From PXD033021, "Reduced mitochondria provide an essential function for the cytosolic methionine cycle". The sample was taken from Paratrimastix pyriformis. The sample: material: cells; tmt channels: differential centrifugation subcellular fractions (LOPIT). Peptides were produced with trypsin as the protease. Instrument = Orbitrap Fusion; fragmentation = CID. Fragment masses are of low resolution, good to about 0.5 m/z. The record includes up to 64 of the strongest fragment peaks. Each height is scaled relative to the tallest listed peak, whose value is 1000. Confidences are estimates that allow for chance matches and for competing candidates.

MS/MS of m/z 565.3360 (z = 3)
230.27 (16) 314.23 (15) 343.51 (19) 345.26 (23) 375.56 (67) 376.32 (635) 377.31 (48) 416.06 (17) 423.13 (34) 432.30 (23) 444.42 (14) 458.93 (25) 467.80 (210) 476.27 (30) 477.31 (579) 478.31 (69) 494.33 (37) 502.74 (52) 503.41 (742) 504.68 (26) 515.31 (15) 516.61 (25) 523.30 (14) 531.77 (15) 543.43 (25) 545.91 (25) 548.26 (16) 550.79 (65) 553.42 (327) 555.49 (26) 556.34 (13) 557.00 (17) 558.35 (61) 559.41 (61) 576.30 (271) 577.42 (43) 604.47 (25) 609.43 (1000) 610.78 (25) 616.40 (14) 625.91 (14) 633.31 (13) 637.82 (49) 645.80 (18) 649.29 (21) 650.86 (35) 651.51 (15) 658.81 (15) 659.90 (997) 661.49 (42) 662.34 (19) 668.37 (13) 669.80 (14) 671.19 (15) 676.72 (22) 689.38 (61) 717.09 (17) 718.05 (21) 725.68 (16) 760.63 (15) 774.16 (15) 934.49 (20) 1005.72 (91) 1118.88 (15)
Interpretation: [TMT6plex]-LTC[Carbamidomethyl]STAAALVTK[TMT6plex] (confident, 99%)
Modified residues: a TMT 6/10/11-plex tag on the N-terminus, carbamidomethylation on C3 and a TMT 6/10/11-plex tag on K12
Molecular formula: C68[13C]8H134N16[15N]2O22S
Calculated mass: 1692.9850 Da
Intensity explained: 79%
Backbone bonds with an ion: 6 of 11
Source protein: Membrane carrier 1 (PAPYR_10343, B0F463)
Protein's organism: Paratrimastix pyriformis
Precursor neutral mass: 1692.986 Da
Residues the ladder does not order: L1-C3, S4-A6, L9-V10
Peak identities: y4^2 = 345.26, y1 = 376.32, y1 M+1 = 377.31, b6^2 = 432.30, b7^2 = 467.80, y2 = 477.31, y2 M+1 = 478.31, b8^2 = 503.41, y9^2 = 545.91, b9-H2O^2 = 550.79, y3-H2O = 558.35, y3 or a3 = 576.30, b3 = 604.47, b10^2 = 609.43, b11-H2O^2 = 650.86, b11^2 = 659.90, y4 = 689.38, b7 = 934.49, b8 = 1005.72